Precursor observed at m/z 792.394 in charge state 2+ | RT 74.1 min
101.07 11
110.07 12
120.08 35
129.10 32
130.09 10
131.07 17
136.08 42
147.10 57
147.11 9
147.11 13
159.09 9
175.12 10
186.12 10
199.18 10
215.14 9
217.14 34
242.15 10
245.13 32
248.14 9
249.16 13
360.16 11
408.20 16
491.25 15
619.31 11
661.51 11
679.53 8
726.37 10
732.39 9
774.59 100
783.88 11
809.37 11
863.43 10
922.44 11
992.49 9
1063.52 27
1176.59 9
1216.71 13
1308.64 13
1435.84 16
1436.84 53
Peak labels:
147.11: y1
491.25: y4
619.31: y5
732.39: y6
863.43: y7
992.49: y8
1063.52: y9
1176.59: y10
245.13: b2
408.20: b3
129.10: y1-H2O
130.09: y1-NH3
217.14: a2
783.88: precursor-NH3^2
101.07: Q immonium
136.08: Y immonium
Assignment: MLYIAEMLQTQDK (prob. 99%)
Formula: C69H114N16O22S2
Calculated mass: 1582.7735 Da
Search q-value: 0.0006
Source protein: Succinate--CoA ligase [ADP-forming] subunit alpha, mitochondrial (LSC1, P53598)
Residues: 133-145
Measured neutral mass: 1582.773 Da
Residues whose order the peaks leave open: M1-L2, T10-D12

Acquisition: Sample origin: Saccharomyces cerevisiae. The sample: material: mitochondria; genotype: fmp40 deletion; method: Orbitrap Exploris 480, DDA positive mode. For digestion, trypsin was used. Note that fragmentation was by HCD.